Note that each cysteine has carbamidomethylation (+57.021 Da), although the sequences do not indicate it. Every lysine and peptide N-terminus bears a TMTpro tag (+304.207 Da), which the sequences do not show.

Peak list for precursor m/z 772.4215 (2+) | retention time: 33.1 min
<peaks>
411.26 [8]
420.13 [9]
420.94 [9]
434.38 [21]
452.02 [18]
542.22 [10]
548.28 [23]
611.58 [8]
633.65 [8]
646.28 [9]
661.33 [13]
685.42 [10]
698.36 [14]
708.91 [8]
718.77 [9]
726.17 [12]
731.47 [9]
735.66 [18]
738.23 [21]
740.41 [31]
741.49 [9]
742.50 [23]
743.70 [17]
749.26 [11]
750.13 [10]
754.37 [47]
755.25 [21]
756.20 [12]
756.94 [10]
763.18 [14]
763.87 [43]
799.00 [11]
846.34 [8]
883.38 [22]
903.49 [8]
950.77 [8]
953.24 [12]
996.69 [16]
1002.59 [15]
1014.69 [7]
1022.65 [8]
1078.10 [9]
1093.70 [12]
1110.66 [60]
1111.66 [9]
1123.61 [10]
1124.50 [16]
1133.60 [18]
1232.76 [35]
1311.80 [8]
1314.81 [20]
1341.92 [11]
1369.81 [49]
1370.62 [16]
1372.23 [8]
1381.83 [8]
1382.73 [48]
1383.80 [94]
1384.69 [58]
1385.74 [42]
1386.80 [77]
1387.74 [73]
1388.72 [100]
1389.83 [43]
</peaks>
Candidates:
1) ENLGQGVMVHR | 99%
Monoisotopic mass: 1542.8261 Da
Share of listed intensity explained: 29%
Bond coverage: 9 of 10
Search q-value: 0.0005
Protein's organism: Mus musculus
Marked peaks: 411.26: y3, 542.22: y4, 698.36: y6, 883.38: y8, 996.69: y9, 1110.66: y10, 434.38: b1, 548.28: b2, 661.33: b3, 846.34: b5, 903.49: b6, 1002.59: b7, 1133.60: b8, 1232.76: b9, 1369.81: b10, 1093.70: y10-17, 633.65: a3, 763.87: p-18(2+), 1111.66: y10 13C, 1370.62: b10 13C

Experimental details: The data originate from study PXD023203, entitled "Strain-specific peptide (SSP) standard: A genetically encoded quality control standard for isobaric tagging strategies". Source organism: Mus musculus. Protein cleavage by trypsin. Fragmentation by CID; spectra measured on Orbitrap Eclipse. MS2 resolution: low (0.5 m/z tolerance).